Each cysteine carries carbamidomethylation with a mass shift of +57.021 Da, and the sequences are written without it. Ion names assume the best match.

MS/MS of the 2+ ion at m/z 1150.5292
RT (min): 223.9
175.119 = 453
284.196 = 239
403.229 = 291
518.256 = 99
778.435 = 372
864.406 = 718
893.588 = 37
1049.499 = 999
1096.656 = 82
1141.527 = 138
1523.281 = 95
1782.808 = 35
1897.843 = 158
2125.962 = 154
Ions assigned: 175.119 y1; 403.229 y3; 518.256 y4; 864.406 y14++; 1049.499 y18++; 1782.808 b16; 1897.843 b17; 2125.962 b19; 1141.527 prec-H2O++
Peptide: SDGVVDMSMLEFSIRDDLDR - 0.90
PTMs: none | Precursor error: -1.0 ppm | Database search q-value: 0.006 | Taxon: Pseudomonas putida | Order not shown by the fragments: S1-D2, G3-D6, M7-D16, L18-D19

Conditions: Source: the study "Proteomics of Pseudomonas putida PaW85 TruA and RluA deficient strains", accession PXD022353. Organism: Pseudomonas putida KT2440. The sample: strain: PaW85 (KT2440 isogenic); material: whole cells; genotype: wild type; medium: M9 glucose + casamino acids; time: mid-log phase. Digestion enzyme: trypsin. Data acquired on LTQ Orbitrap XL.